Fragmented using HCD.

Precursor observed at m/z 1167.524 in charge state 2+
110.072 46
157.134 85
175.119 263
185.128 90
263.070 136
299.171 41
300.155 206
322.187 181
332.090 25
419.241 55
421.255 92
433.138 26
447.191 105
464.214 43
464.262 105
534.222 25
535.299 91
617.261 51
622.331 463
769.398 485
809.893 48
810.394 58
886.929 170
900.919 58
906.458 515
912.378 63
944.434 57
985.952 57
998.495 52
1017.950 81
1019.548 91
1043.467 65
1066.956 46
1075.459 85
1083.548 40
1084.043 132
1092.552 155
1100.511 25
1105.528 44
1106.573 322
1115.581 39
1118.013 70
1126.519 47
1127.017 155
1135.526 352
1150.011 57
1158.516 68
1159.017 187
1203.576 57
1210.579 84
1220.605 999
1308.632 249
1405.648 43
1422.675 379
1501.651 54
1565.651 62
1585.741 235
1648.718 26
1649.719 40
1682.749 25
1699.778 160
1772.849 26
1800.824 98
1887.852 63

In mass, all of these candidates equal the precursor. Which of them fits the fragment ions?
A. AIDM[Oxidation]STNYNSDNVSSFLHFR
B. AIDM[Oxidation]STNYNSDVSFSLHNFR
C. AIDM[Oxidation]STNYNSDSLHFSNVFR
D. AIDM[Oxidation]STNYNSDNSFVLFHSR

AIDM[Oxidation]STNYNSDSLHFSNVFR, listed as C.

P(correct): 99%
Fragment matches: imm. H 110.07; a2 157.13; y1 175.12; b2 185.13; int. DM[Oxidation] 263.07; b3 300.16; y2 322.19; y3 421.26; b4 447.19; b5 534.22; y4 535.30; b6-H2O 617.26; y5 622.33; y6 769.40; y15²⁺ 900.92; y7 906.46; b8 912.38; y16²⁺ 944.43; y17-CH4SO²⁺ 985.95; y17²⁺ 1017.95; y8 1019.55; y18-CH4SO²⁺ 1043.47; y18-NH3²⁺ 1066.96; y18²⁺ 1075.46; y9 1106.57; precursor-CH4SO²⁺ 1135.53; precursor-H2O²⁺ 1158.52; precursor-NH3²⁺ 1159.02; y11 1308.63; y12-NH3 1405.65; y12 1422.68; b14-CH4SO 1501.65; b14 1565.65; y13 1585.74; b15-CH4SO 1648.72; b15-CH4SO+i 1649.72; y14-NH3 1682.75; y14 1699.78; y15 1800.82; y16 1887.85